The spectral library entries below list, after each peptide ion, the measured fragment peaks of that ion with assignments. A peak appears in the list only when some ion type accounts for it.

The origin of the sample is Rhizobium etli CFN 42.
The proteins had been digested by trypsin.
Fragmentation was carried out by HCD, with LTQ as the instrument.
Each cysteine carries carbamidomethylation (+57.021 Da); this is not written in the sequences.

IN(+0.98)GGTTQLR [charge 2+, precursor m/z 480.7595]
mz=158.09 int=1.4 y1-17, mz=173.06 int=1.3 internal N(+0.98)G, mz=175.12 int=8.9 y1, mz=201.12 int=1.7 a2, mz=229.12 int=4.1 b2, mz=230.08 int=1.3 internal N(+0.98)GG, mz=271.18 int=2.6 y2-17, mz=288.20 int=3.0 y2, mz=415.21 int=2.4 y8-18^2, mz=424.22 int=1.2 y8^2,
mz=517.31 int=8.0 y4, mz=618.36 int=5.2 y5, mz=675.38 int=9.1 y6, mz=732.40 int=24.2 y7, mz=829.42 int=9.1 y8-18, mz=830.41 int=7.5 y8-17, mz=847.43 int=100.0 y8
ID confidence: confident, 99%

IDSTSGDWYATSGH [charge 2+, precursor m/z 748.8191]
mz=110.07 int=12.3 immonium H, mz=156.08 int=45.3 y1, mz=161.09 int=12.1 internal ST-28, mz=171.08 int=17.0 internal ST-18, mz=189.09 int=15.0 internal ST, mz=201.12 int=49.0 a2, mz=213.10 int=28.6 y2, mz=229.12 int=100.0 b2, mz=298.14 int=18.6 b3-18, mz=300.13 int=50.6 y3,
mz=316.15 int=26.2 b3, mz=399.19 int=14.2 b4-18, mz=401.18 int=73.4 y4, mz=454.21 int=16.0 y5-18, mz=472.22 int=85.7 y5, mz=635.28 int=70.9 y6, mz=821.36 int=56.8 y7, mz=936.39 int=24.5 y8, mz=993.41 int=77.6 y9, mz=1080.44 int=96.0 y10,
mz=1181.49 int=30.6 y11, mz=1268.52 int=50.6 y12, mz=1383.55 int=37.8 y13
ID confidence: confident, 99%

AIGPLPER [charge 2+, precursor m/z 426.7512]
mz=127.09 int=10.6 internal GP-28, mz=143.12 int=2.2 internal IG-28, mz=155.08 int=12.3 internal GP, mz=157.13 int=59.1 a2, mz=158.09 int=2.8 y1-17, mz=171.11 int=2.7 internal IG, mz=175.12 int=22.0 y1, mz=183.15 int=4.8 internal PL-28, mz=185.13 int=13.6 b2, mz=211.14 int=2.0 internal PL,
mz=242.15 int=3.9 b3, mz=268.17 int=4.2 internal IGP, mz=306.18 int=8.1 y5^2, mz=334.69 int=3.1 y6^2, mz=383.20 int=2.0 y3-18, mz=384.19 int=8.5 y3-17, mz=401.22 int=44.9 y3, mz=514.30 int=11.8 y4, mz=611.35 int=15.2 y5, mz=668.37 int=100.0 y6
ID confidence: confident, 98%

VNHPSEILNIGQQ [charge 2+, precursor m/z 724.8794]
mz=110.07 int=20.5 immonium H, mz=130.05 int=30.8 y1-17, mz=147.08 int=87.9 y1, mz=171.11 int=10.1 internal IG, mz=186.09 int=22.0 internal GQ, mz=228.13 int=22.4 internal LN, mz=257.12 int=22.1 y2-18, mz=258.11 int=44.3 y2-17, mz=275.14 int=16.1 y2, mz=299.17 int=11.7 internal IGQ,
mz=315.13 int=42.6 y3-17, mz=332.16 int=24.0 y3, mz=351.18 int=24.7 b3, mz=445.25 int=11.6 y4, mz=559.31 int=11.2 b10^2, mz=664.31 int=20.7 b6, mz=777.39 int=51.2 b7, mz=890.47 int=41.5 b8, mz=987.49 int=10.1 b9-17, mz=1004.52 int=100.0 b9,
mz=1100.57 int=12.1 b10-17, mz=1117.60 int=67.3 b10, mz=1174.63 int=26.5 b11, mz=1302.68 int=32.2 b12
ID confidence: confident, 99%